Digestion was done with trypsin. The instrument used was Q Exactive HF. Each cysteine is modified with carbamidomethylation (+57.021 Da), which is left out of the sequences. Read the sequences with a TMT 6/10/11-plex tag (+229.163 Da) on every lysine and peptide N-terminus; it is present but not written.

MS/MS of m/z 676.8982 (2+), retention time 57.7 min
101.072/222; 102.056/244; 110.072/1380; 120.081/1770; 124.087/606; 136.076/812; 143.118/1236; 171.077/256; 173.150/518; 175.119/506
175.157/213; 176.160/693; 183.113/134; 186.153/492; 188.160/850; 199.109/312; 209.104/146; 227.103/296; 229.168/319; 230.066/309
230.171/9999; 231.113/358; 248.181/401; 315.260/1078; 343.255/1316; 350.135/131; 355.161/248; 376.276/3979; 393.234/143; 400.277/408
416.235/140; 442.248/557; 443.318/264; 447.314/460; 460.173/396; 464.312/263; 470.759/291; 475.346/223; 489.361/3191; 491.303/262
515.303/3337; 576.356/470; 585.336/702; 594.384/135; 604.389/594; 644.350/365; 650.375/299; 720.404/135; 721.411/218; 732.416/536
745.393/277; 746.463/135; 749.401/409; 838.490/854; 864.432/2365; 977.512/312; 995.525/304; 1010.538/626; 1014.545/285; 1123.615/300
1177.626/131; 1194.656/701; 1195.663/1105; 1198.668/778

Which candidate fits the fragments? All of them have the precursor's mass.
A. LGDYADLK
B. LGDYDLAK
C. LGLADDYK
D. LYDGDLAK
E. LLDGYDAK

The answer is LGDYADLK, option A. b and y ions with a match: 11 for A, 8 for B, 5 for C, 5 for D and 5 for E.

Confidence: confident, 99%
Fragment annotation: y1 = 376.276, y2 = 489.361, y3 = 604.389, y5 = 838.490, y7 = 1010.538, b1 = 343.255, b2 = 400.277, b3 = 515.303, b5 = 749.401, b6 = 864.432, b7 = 977.512, a1 = 315.260, a5 = 721.411, int. DYA = 350.135, imm Y = 136.076, cleaved tag = 230.171